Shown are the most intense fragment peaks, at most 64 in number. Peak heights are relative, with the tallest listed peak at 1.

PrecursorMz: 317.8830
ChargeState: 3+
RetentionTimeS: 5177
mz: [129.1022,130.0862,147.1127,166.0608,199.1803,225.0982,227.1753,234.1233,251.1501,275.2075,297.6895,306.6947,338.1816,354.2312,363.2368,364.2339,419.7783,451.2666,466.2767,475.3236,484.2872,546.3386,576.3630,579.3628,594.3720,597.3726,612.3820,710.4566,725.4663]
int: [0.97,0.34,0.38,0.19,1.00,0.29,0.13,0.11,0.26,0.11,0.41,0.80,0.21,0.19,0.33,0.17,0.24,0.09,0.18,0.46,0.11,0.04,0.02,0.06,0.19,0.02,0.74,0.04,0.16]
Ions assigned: y1 at 147.1127 | y2 at 275.2075 | y6 at 725.4663 | y6++ at 363.2368 | y7++ at 419.7783 | b2 at 227.1753 | b3 at 364.2339 | b4 at 451.2666 | y1-H2O at 129.1022 | y1-NH3 at 130.0862 | y6-H2O++ at 354.2312 | b5-H2O at 546.3386 | a2 at 199.1803 | internal LHS at 338.1816
Top hit: ILHSLLKK, 0.50 or IIHSILKK, 0.50
Observed mass: 950.627 Da

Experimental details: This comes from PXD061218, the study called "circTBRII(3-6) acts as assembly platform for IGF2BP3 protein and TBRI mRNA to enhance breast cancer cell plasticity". Material from Homo sapiens was analysed. Conditions of this sample: strain: MDA-MB-231; material: cell lysate; extract: RNA pull-down with biotinylated antisense probe, on-bead tryptic digest. The peptides come from proteins digested with trypsin. The instrument was Orbitrap Exploris 480, and the fragmentation method was HCD.